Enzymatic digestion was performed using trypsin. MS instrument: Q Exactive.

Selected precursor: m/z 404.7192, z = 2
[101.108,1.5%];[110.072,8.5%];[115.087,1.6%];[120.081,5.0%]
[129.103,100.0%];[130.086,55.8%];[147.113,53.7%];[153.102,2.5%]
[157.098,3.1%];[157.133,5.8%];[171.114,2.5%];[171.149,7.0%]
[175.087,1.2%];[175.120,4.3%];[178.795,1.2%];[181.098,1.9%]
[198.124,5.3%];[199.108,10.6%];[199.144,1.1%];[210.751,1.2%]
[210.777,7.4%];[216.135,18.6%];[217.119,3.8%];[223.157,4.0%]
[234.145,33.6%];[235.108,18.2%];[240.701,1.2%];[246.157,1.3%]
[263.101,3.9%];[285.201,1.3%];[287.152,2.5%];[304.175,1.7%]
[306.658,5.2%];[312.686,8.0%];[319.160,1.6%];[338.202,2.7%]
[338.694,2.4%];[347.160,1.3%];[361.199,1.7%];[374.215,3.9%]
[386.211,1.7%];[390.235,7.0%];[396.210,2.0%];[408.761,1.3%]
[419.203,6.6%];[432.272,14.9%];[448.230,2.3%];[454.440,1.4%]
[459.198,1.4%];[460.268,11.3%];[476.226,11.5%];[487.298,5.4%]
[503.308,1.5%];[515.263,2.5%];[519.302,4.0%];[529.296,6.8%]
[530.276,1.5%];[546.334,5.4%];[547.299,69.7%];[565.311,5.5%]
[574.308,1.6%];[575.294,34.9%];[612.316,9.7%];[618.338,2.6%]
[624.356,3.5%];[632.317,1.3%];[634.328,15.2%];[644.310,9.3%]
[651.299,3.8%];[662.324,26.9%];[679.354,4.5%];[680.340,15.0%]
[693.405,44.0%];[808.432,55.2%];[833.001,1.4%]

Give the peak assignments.
147.11 = y1 +K; 234.15 = y2 +S; 390.24 = y4 +GV; 546.33 = y5 +R; 693.41 = y6 +F; 263.10 = b2 +DF; 419.20 = b3 +R; 476.23 = b4 +G; 575.29 = b5 +V; 662.32 = b6 +S; 129.10 = y1-18; 130.09 = y1-17; 216.14 = y2-18; 217.12 = y2-17; 338.20 = y6-18^2; 338.69 = y6-17^2; 459.20 = b4-17; 644.31 = b6-18; 235.11 = a2; 448.23 = a4; 547.30 = a5; 634.33 = a6; 396.21 = prec-17^2; 808.43 = prec; 157.10 = int. GV; 304.18 = int. FR; 361.20 = int. FRG; 460.27 = int. FRGV; 101.11 = imm K; 120.08 = imm F

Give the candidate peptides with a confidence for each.
DFRGVSK, confident

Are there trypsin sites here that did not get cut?
The sequence shows 1: after R3.

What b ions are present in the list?
b2, b3, b4, b5 and b6.

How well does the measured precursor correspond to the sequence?
m/z (calc) = 404.7192; error = -0.1 ppm.